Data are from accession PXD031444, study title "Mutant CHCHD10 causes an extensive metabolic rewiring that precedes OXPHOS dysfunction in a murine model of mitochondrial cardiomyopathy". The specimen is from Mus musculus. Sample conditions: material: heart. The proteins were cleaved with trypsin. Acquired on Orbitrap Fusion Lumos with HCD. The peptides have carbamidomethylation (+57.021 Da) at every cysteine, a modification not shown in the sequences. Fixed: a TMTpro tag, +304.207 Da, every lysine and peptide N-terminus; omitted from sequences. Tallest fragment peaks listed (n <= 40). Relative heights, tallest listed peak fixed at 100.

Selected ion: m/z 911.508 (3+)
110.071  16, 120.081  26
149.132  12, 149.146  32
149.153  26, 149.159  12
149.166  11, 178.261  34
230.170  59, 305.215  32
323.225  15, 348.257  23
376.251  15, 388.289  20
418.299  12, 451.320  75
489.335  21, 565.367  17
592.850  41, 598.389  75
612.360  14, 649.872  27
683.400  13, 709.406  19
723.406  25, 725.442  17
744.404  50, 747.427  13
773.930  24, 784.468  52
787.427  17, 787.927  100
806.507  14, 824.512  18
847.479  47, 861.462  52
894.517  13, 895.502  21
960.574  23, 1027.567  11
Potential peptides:
  GKFQDNFEFVQWFK, probability 0.99
Chemical formula: C113[13C]21H193N23[15N]6O31
Explained intensity: 47%
Cleavages seen: 8 of 13
Protein: Microtubule-associated protein RP/EB family member 1 (Mapre1, Q61166)
Position in protein: 99-112
Taxon: Mus musculus
Neutral mass: 2731.502 Da
Order not shown by the fragments: G1-D5, V10-Q11
Fragment annotation:
- imm(F), 120.081
- whole tag, 305.215
- y1, 451.320
- b5^2, 592.850
- y2, 598.389
- b6^2, 649.872
- b7^2, 723.406
- y3, 784.468
- b8^2, 787.927
- b9^2, 861.462
- y4-H2O, 894.517
- y4-NH3, 895.502